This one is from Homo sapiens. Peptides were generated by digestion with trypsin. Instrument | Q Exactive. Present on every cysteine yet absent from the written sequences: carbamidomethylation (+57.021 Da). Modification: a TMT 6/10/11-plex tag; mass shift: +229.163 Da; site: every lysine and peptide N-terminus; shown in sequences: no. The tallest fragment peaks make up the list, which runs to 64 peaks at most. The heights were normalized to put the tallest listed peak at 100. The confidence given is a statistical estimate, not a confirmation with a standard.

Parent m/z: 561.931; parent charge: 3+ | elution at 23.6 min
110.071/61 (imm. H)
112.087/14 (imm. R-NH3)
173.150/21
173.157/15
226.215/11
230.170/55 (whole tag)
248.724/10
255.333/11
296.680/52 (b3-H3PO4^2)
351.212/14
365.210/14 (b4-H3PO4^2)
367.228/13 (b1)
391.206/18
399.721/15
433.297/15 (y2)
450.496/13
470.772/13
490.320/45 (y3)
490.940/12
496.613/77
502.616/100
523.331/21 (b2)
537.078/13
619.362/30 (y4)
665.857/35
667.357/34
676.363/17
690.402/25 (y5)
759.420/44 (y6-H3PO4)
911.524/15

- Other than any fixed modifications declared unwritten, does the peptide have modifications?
  Yes: phosphorylation on S3 and phosphorylation on S5.

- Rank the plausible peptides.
  * HRS[+79.9663]HS[+79.9663]AEGGK: 99%

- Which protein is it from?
  Cyclin-dependent kinase 11B (CDK11B, P21127), residues 111 to 120.

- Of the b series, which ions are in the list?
  b1 and b2.

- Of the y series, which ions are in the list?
  y2, y3, y4 and y5.